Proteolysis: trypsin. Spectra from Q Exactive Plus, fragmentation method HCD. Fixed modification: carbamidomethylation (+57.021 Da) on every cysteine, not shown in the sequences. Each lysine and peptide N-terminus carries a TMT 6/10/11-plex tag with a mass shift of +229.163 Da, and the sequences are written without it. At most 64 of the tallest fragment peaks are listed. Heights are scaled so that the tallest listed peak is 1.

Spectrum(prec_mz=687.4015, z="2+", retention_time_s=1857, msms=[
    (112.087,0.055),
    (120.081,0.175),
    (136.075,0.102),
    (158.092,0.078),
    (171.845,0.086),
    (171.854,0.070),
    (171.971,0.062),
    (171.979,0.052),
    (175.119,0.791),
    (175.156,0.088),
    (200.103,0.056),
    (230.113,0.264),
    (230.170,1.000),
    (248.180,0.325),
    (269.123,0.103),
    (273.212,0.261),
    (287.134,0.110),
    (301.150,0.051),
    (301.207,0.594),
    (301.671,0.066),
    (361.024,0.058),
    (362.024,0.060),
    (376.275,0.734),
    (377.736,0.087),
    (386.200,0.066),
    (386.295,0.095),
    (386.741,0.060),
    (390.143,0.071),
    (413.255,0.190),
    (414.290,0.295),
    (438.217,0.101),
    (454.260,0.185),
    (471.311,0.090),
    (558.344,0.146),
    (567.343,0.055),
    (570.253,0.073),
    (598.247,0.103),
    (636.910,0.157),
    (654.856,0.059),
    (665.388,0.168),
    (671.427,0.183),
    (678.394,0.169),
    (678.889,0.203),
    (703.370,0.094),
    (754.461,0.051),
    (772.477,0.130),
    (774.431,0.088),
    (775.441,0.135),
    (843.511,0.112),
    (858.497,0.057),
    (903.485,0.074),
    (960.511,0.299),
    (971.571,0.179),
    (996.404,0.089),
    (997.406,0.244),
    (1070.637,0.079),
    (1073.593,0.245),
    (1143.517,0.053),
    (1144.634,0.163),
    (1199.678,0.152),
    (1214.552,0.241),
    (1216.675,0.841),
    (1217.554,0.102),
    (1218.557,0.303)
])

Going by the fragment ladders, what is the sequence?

From precursor m/z 687.4015 and charge 2+, the neutral mass comes to 1372.788 Da.

For the y series, read from the C-terminus and start from water plus a proton (19.018):
y1 175.119: +156.101 = R
y ion 703.370: +528.251 = residues not identified by this step
y ion 903.485: +200.115 = a mass that would fit L/I + S, or T + V
y ion 960.511: +57.026 = G
y ion 1073.593: +113.082 = L/I
From the last y ion to the intact peptide (MH+): 300.20 = A with the terminal +229.16

b fragments, read from the N-terminus, starting with one proton (1.007):
b1 301.207: +300.200 = A with the terminal +229.16
b2 414.290: +113.083 = L/I
b3 471.311: +57.021 = G
b4 558.344: +87.033 = S
b5 671.427: +113.083 = L/I
b6 772.477: +101.050 = T
b7 843.511: +71.034 = A
b8 971.571: +128.060 = Q
b9 1070.637: +99.066 = V
b10 1199.678: +129.041 = E
Gap from the last b ion to MH+ - H2O: 156.11 = R

The peptide that matches is ALGSITAQVER, with a calculated mass of 1372.788 Da. The mass differences alone cannot distinguish L from I.

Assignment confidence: 0.99
Identified fragments:
R-NH3 immonium 112.087
y1-NH3 158.092
y1 175.119
intact tag 230.170
a1 273.212
y2-NH3 287.134
int(TAQ) 301.150
b1 301.207
y3-NH3 386.200
a2 386.295
b2 414.290
b3 471.311
b4 558.344
b5 671.427
precursor-H2O++ 678.394
precursor-NH3++ 678.889
y6 703.370
b6-H2O 754.461
b6 772.477
b7 843.511
y8 903.485
y9 960.511
b8 971.571
b9 1070.637
y10 1073.593
b10 1199.678